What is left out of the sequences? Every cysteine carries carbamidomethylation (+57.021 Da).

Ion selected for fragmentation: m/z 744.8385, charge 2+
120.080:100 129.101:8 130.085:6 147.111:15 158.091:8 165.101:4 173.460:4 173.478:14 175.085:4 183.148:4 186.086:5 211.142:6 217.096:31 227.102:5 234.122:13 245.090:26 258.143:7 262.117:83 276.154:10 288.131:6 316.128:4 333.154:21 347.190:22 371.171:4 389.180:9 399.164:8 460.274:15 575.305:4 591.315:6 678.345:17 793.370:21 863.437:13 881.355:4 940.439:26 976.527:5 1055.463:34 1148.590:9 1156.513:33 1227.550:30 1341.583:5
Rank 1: FNATDFDSMLAEK (0.99)
Modified residues: none | Elemental formula: C65H97N15O23S | Share of listed intensity explained: 79% | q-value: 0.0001 | Precursor neutral mass: 1487.662 Da
Marked peaks:
120.080 100 F immonium
129.101 8 y1-H2O
130.085 6 y1-NH3
147.111 15 y1
158.091 8 int NA-CO
165.101 4 n/a
173.460 4 n/a
173.478 14 n/a
175.085 4 n/a
183.148 4 n/a
186.086 5 int NA
211.142 6 n/a
217.096 31 n/a
227.102 5 n/a
234.122 13 a2
245.090 26 b2-NH3
258.143 7 y2-H2O
262.117 83 b2
276.154 10 y2
288.131 6 n/a
316.128 4 b3-NH3
333.154 21 b3
347.190 22 y3
371.171 4 n/a
389.180 9 n/a
399.164 8 n/a
460.274 15 y4
575.305 4 n/a
591.315 6 y5
678.345 17 y6
793.370 21 y7
863.437 13 n/a
881.355 4 n/a
940.439 26 y8
976.527 5 n/a
1055.463 34 y9
1148.590 9 n/a
1156.513 33 y10
1227.550 30 y11
1341.583 5 y12

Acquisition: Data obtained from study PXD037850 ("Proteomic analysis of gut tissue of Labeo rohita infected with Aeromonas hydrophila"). The sample was prepared from Labeo rohita. Proteomic comparison of intestine tissue of Labeo rohita (rohu) infected with Aeromonas hydrophila versus PBS-injected controls, sampled 48 hours after challenge. Label-free discovery proteomics on four pooled samples per group, with targeted SRM validation. Recorded for this sample: material: intestine tissue; treatment: vehicle (PBS injection); time: 48 hours post infection. Digestion enzyme: trypsin. The peptide ions were fragmented by HCD; the mass spectrometer was Orbitrap Fusion.